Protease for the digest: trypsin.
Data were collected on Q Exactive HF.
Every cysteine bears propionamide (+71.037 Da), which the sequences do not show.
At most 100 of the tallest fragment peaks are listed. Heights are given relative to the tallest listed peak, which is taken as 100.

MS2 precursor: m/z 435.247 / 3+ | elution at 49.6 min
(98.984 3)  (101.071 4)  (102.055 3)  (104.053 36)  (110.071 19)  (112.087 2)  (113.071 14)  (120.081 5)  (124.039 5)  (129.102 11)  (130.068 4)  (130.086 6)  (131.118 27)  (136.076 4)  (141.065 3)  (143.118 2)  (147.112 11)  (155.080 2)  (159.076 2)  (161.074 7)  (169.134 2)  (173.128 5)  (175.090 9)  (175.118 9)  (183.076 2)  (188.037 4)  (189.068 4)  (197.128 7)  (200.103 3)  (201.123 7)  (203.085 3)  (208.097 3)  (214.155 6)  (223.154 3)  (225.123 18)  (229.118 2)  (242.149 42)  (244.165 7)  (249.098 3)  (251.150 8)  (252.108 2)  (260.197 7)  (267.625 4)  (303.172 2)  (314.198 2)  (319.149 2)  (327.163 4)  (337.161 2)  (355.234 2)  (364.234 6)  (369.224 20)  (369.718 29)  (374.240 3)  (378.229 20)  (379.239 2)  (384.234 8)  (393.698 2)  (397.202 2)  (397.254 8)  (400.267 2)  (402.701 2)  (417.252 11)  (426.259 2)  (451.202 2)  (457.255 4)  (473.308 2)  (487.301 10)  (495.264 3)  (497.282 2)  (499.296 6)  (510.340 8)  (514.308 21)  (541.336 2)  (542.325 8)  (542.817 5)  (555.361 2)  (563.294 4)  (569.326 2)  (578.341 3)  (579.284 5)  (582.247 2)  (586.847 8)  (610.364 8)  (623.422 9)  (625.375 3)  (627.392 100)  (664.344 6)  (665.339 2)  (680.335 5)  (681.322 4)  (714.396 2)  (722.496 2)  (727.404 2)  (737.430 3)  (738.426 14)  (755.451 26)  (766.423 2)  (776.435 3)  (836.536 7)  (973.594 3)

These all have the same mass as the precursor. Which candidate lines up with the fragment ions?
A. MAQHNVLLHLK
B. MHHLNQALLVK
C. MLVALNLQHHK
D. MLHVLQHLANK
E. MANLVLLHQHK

A.

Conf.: secure, 99%
Annotation: {"imm. Q": 101.071, "imm. M": 104.053, "imm. H": 110.071, "y(1)-H2O": 129.102, "y(1)-NH3": 130.086, "y(1)": 147.112, "a(2)": 175.090, "b(2)": 203.085, "y(2)": 260.197, "internal AQH": 337.161, "internal LLH": 364.234, "y(3)": 397.254, "internal AQHN": 451.202, "y(8)²⁺": 487.301, "y(4)": 510.340, "y(9)-NH3²⁺": 542.817, "y(10)-NH3²⁺": 578.341, "b(5)": 582.247, "y(10)²⁺": 586.847, "y(5)": 623.422, "b(6)": 681.322, "y(6)": 722.496, "y(7)": 836.536, "y(8)": 973.594}